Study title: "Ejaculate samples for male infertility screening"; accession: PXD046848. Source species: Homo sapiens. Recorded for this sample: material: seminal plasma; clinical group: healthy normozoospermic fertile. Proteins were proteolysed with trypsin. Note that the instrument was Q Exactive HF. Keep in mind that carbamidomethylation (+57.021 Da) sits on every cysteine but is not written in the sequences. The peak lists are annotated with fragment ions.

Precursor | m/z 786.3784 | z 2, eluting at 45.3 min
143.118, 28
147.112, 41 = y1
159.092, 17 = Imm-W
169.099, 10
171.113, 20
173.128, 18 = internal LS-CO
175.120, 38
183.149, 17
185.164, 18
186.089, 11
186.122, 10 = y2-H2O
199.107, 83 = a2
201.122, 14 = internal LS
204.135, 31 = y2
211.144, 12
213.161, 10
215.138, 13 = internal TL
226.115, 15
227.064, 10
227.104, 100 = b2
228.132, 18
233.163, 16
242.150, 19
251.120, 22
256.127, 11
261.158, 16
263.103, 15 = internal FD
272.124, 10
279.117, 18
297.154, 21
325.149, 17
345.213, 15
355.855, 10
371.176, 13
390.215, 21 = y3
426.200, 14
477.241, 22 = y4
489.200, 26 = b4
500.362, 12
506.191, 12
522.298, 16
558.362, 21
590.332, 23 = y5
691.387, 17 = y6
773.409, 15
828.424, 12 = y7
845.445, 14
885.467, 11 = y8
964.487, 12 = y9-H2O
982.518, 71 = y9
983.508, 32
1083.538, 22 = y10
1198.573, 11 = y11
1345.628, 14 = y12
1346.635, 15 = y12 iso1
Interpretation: PEFDTPGHTLSWGK (0.99)
Modifications: none
Precursor error: +0.4 ppm
From protein: Beta-hexosaminidase subunit beta (HEXB, P07686)
Precursor neutral mass: 1570.742 Da
Termini: one end was not made by the enzyme
Stretches of unproven order: P1-E2